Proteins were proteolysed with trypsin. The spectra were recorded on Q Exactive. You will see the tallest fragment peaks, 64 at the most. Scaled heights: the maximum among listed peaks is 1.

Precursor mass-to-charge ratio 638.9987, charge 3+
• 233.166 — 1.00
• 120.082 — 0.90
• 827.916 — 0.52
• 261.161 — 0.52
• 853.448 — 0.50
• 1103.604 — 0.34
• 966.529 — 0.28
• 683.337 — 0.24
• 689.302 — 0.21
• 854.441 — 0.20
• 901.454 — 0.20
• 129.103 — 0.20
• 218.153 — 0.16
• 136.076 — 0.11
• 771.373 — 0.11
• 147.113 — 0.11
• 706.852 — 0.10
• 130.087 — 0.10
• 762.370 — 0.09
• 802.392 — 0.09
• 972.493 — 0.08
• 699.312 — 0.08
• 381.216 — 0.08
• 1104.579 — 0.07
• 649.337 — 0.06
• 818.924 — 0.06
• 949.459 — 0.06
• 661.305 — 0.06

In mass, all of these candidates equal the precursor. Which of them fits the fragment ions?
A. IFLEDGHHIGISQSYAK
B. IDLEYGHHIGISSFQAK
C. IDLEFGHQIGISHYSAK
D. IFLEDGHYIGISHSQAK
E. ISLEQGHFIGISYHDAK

Answer: A
Matches among the b and y ions: 14 for A, 3 for B, 5 for C, 9 for D and 3 for E.

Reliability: firm
Fragment ions:
* 233.166 = a2
* 120.082 = immonium F
* 827.916 = y15^2
* 261.161 = b2
* 853.448 = y8
* 1103.604 = y10
* 966.529 = y9
* 683.337 = y6
* 901.454 = y16^2
* 129.103 = y1-H2O
* 218.153 = y2
* 136.076 = immonium Y
* 771.373 = y14^2
* 147.113 = y1
* 706.852 = y13^2
* 130.087 = y1-NH3
* 762.370 = y14-H2O^2
* 381.216 = y3
* 649.337 = y12^2
* 949.459 = b8